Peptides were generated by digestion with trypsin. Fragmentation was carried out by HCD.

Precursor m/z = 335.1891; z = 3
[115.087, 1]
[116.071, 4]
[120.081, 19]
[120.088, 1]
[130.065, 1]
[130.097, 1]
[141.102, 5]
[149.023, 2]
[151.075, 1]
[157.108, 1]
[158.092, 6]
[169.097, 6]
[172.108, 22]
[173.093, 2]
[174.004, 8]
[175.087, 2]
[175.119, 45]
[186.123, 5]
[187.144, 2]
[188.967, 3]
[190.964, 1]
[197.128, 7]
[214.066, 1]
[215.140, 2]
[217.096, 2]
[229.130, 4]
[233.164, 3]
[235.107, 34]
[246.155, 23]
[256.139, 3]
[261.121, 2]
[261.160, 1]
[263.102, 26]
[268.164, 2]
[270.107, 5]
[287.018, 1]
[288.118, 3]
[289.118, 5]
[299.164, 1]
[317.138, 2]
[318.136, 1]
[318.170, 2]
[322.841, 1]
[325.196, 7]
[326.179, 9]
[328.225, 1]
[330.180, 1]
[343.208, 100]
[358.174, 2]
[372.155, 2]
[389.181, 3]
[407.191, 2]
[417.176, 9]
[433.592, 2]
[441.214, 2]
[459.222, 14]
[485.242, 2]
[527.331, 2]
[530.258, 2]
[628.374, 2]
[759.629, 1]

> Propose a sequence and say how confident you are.
DFITALPAR (confidence 99%)

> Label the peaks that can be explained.
175.119 (y1), 246.155 (y2), 343.208 (y3), 172.108 (y3++), 527.331 (y5), 628.374 (y6), 263.102 (b2), 157.108 (y1-H2O), 158.092 (y1-NH3), 229.130 (y2-NH3), 325.196 (y3-H2O), 326.179 (y3-NH3), 358.174 (b3-H2O), 459.222 (b4-H2O), 530.258 (b5-H2O), 235.107 (a2), 141.102 (internal-PA-CO), 169.097 (internal-PA), 173.093 (internal-TA), 187.144 (internal-IT-CO), 197.128 (internal-IT-H2O), 215.140 (internal-IT), 233.164 (internal-FI-CO), 261.160 (internal-FI), 120.081 (Imm-F)

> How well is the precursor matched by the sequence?
The error is -4.3 ppm relative to the theoretical m/z of 335.1906.

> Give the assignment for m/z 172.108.
m/z 172.108 is labelled y3++, which refers to the last 3 residues (PAR), charge 2+.